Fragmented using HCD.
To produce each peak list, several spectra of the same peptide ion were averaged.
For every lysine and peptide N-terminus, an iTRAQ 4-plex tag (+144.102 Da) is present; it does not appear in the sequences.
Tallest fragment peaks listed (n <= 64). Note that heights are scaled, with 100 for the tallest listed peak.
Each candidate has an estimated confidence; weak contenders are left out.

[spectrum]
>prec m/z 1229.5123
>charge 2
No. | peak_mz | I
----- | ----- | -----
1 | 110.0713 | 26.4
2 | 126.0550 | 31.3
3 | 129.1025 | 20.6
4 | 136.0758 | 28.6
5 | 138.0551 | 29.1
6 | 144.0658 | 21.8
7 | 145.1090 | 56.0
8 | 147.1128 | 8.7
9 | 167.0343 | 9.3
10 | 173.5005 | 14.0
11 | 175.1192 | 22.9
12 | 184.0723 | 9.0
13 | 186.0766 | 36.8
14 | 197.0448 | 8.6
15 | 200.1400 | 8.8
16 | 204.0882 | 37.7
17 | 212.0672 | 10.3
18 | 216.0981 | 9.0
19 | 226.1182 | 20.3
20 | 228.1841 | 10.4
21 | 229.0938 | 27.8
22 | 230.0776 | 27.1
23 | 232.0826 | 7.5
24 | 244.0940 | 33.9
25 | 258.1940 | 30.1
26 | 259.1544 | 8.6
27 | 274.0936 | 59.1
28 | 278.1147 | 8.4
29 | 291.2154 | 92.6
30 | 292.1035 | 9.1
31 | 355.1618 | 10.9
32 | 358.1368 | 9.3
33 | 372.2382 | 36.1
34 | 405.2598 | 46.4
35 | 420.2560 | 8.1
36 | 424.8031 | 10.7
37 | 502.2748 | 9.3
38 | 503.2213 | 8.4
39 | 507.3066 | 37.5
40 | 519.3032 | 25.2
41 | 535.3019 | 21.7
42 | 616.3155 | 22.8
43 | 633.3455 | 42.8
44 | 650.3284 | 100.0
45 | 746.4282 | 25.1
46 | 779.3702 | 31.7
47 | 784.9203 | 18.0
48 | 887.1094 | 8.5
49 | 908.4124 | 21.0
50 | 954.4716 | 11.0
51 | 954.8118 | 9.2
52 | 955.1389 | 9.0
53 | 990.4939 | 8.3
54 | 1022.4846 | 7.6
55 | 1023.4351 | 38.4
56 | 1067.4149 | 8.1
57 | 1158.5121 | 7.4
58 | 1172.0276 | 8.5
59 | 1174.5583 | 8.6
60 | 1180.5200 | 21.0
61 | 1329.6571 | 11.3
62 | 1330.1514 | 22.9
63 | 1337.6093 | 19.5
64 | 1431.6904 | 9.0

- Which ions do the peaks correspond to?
  291.2154: y1
405.2598: y2
519.3032: y3
633.3455: y4
746.4282: y5
990.4939: y7
258.1940: b1
372.2382: b2
535.3019: b3
650.3284: b4
779.3702: b5
908.4124: b6
1023.4351: b7
502.2748: y3-NH3
616.3155: y4-NH3
1174.5583: y9-H3PO4
1337.6093: y10-H3PO4
507.3066: a3
1180.5200: precursor-H3PO4++
229.0938: int. NN
278.1147: int. NY
136.0758: immonium Y
145.1090: cleaved tag

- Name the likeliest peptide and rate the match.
  LNYDEEDYS[Phospho]DEDINNNK
Confidence: near certain

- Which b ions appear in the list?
  b1, b2, b3, b4, b5, b6 and b7.

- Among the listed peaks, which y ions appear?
  y1, y2, y3, y4, y5 and y7.

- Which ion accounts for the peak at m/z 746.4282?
  m/z 746.4282 is labelled y5, which refers to the last 5 residues (INNNK), charge 1+.